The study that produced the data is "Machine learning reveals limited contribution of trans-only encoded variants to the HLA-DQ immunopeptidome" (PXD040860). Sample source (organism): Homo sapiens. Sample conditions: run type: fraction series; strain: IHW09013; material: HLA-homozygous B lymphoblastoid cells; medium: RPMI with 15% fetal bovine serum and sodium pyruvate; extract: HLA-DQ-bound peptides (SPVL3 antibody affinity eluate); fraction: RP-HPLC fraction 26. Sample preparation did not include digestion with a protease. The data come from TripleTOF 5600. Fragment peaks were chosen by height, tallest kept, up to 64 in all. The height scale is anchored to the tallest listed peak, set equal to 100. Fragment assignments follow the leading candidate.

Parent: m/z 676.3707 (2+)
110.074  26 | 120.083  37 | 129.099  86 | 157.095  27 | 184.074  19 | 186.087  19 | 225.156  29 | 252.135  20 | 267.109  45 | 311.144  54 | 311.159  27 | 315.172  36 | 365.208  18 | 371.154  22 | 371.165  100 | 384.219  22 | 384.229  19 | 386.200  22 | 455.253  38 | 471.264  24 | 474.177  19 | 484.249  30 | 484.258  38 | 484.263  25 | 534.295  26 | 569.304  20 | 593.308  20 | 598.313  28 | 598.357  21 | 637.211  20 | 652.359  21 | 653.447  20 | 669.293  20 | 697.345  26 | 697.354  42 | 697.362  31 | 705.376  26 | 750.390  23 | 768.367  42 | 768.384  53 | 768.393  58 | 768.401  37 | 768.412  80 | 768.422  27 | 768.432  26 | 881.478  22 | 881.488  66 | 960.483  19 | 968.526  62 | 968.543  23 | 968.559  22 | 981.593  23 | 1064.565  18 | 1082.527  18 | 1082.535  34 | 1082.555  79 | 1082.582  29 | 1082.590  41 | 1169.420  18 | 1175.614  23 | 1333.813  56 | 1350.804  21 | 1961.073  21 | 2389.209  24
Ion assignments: 110.074 = imm H, 129.099 = a2, 157.095 = b2, 267.109 = y2-NH3, 315.172 = int. LNS, 371.165 = y3, 384.229 = b4, 386.200 = int. NSLA, 471.264 = b5, 484.249 = y4, 598.313 = y11++, 697.362 = y6, 750.390 = y7-H2O, 768.401 = y7, 881.488 = y8, 968.526 = y9, 981.593 = b10, 1064.565 = y10-H2O, 1082.555 = y10
Assignment: GVLNSLANVLSQH
How sure: 0.99
Other contenders: -
Mods: none
Precursor mass error: +0.9 ppm
Bond coverage: 8 of 12
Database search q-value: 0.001
From protein: HLA class II histocompatibility antigen, DM beta chain (HLA-DMB, P28068)